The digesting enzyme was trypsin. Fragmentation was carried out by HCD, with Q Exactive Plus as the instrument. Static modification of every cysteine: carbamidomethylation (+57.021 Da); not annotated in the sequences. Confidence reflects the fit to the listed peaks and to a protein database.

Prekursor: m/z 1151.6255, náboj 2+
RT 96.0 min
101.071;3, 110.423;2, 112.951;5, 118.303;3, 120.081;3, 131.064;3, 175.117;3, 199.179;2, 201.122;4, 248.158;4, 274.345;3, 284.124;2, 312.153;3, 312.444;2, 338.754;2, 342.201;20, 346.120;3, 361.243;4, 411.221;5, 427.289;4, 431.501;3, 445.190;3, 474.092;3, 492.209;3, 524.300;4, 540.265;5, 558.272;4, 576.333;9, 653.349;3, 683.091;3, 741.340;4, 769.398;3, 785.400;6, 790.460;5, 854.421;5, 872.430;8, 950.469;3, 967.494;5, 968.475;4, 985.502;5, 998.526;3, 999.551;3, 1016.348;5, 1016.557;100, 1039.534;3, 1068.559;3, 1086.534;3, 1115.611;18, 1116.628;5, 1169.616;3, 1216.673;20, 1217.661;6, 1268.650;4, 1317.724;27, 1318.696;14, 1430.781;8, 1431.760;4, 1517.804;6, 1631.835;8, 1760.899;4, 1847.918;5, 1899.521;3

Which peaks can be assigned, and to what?
y2 (248.158) | y3 (361.243) | y5 (576.333) | y7 (790.460) | y9 (1016.557) | y10 (1115.611) | y11 (1216.673) | y12 (1317.724) | y13 (1430.781) | y16 (1760.899) | b3 (342.201) | b7 (785.400) | b8 (872.430) | b9 (985.502) | b5-H2O (524.300) | b6-H2O (653.349) | b8-H2O (854.421) | b9-H2O (967.494) | b9-NH3 (968.475) | b10-H2O (1068.559) | b11-H2O (1169.616) | b12-H2O (1268.650) | a2 (199.179) | int. LS (201.122) | int. DLSE (445.190) | imm(Q) (101.071)

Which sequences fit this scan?
ILDLSENSLTTVPETLSQLTK - 99%

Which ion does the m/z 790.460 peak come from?
m/z 790.460 is assigned as y7, that is, the last 7 residues (TLSQLTK), charge 1+.